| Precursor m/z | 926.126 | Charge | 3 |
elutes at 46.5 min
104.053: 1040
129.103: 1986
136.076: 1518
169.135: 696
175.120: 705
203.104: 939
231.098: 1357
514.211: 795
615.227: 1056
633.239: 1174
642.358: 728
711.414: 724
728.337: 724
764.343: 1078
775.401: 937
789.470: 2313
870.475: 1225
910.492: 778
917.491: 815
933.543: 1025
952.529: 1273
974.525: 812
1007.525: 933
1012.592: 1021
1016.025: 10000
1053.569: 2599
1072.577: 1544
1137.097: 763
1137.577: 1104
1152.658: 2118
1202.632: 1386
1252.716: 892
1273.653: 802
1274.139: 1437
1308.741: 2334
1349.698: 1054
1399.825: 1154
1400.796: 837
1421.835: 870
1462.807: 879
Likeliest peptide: TEGSEEIPDENILFEVAKFAASHSR
Confidence in the match: probable, 90%
Other possibilities: -
Molecular formula: C121H186N32O43 | Theoretical neutral mass: 2775.3352 Da | Backbone bonds with an ion: 10 of 24 | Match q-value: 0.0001 | Protein match: Archaeal Rqc2 homolog aRqcH (rqcH, Q6LYG3) | Location: 533-557 | Precursor neutral mass: 2775.356 Da
Assignments: 175.120 is y1, 203.104 is a2, 231.098 is b2, 615.227 is b6-H2O, 633.239 is b6, 775.401 is y7, 974.525 is y9, 1007.525 is y18-NH3²⁺, 1016.025 is y18²⁺, 1072.577 is y19²⁺, 1137.097 is y20²⁺, 1202.632 is y11, 1273.653 is y23²⁺, 1349.698 is y12, 1462.807 is y13

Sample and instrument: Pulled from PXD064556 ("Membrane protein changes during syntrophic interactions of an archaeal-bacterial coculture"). Organisms in this study: Nitratidesulfovibrio vulgaris str. Hildenborough and Methanococcus maripaludis S2. Sample conditions: treatment: monoculture; material: whole cells; medium: CCMA medium, anaerobic, 37 °C; time: stationary phase. Digest: trypsin. Fragment spectra were generated by HCD and measured on Orbitrap Exploris 480.